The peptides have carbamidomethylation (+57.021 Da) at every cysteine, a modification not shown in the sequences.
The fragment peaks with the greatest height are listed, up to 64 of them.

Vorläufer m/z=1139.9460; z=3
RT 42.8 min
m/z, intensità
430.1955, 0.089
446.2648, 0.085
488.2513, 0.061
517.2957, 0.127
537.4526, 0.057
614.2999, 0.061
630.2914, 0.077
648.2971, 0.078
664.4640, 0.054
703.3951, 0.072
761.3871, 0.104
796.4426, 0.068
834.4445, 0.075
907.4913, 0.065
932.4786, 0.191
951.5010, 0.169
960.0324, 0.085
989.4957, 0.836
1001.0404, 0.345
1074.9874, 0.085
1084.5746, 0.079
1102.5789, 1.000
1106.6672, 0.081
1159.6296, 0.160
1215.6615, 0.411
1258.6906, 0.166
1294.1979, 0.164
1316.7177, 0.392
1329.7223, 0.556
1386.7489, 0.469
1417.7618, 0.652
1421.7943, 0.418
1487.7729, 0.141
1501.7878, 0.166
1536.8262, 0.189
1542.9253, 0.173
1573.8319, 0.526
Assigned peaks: 446.2648 [y4]; 517.2957 [y5]; 630.2914 [b7-H2O]; 648.2971 [b7]; 703.3951 [y7]; 761.3871 [b8]; 907.4913 [y19-NH3^2+]; 932.4786 [y10]; 951.5010 [b19^2+]; 989.4957 [y11]; 1001.0404 [b20^2+]; 1084.5746 [y12-H2O]; 1102.5789 [y12]; 1215.6615 [y13]; 1258.6906 [b13]; 1316.7177 [y14]; 1417.7618 [y15]; 1573.8319 [y17]
Proposed peptide: FAAGTEAIANKLAELSEKGVTTIIGGGDSVAAVEK
Probability correct: 90%
Mods: none; Theoretical neutral mass: 3416.8039 Da; Share of listed intensity explained: 63%; Backbone bonds with an ion: 14 of 34; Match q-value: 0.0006; Protein: Phosphoglycerate kinase 1, chloroplastic (PGK1, Q9LD57); Residues: 407-441; Protein's organism: Arabidopsis thaliana; Precursor neutral mass: 3416.816 Da; Order not shown by the fragments: F1-A7, A9-A13, E14-K18, G26-D28, S29-V30, A32-K35

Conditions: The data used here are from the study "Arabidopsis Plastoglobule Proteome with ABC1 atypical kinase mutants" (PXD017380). The analysed material came from Arabidopsis thaliana. Sample conditions: strain: Col-0; time: 2.5 weeks growth; medium: soil, 16 hour photoperiod. The protein sample was treated with trypsin for digestion. Spectra were acquired on Q Exactive.